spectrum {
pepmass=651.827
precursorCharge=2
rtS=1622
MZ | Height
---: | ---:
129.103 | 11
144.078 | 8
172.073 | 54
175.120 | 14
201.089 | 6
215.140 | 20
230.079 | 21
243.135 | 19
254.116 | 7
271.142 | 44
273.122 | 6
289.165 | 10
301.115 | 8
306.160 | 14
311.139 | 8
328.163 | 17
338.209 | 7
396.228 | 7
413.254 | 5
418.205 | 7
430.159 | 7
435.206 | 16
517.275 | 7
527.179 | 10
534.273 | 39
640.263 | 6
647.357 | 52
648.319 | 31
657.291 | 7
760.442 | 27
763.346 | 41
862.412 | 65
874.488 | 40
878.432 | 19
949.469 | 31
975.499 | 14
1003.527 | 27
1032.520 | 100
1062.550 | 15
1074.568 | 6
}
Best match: NGVGIVDMVENR
How sure: 90%
Chemical formula: C53H91N17O19S
Calculated monoisotopic mass: 1301.6398 Da
Explained intensity: 50%
Bonds covered: 10 of 11
Protein: Argininosuccinate synthase (argG, A0A8S0VW08)
Protein positions: 250-261
Species: Acididesulfobacillus acetoxydans
Explained peaks:
175.12,y1+
289.17,y2+
418.21,y3+
517.28,y4+
648.32,y5+
763.35,y6+
862.41,y7+
975.50,y8+
1032.52,y9+
172.07,b2+
271.14,b3+
328.16,b4+
254.12,b3-NH3+
311.14,b4-NH3+
144.08,a2+
Likely co-fragmented peptide: GGDAENLIVEMR (2+, m/z 652.32): b3+ 230.08, b4+ 301.12, y2+ 306.16, b5+ 430.16, y3+ 435.21, y4+ 534.27, y5+ 647.36, b7+ 657.29, y6+ 760.44, y7+ 874.49, y8+ 1003.53, y9+ 1074.57

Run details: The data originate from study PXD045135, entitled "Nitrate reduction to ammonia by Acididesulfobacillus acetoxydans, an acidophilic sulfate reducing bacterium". Source organism: Acididesulfobacillus acetoxydans. Experimental condition: strain: DSM 29876; material: cells; medium: anoxic basal medium with glycerol and yeast extract; time: mid-exponential phase; treatment: nitrate as electron acceptor (20 mM nitrate). Enzyme used for proteolysis: trypsin. Setup: Orbitrap Exploris 480, HCD.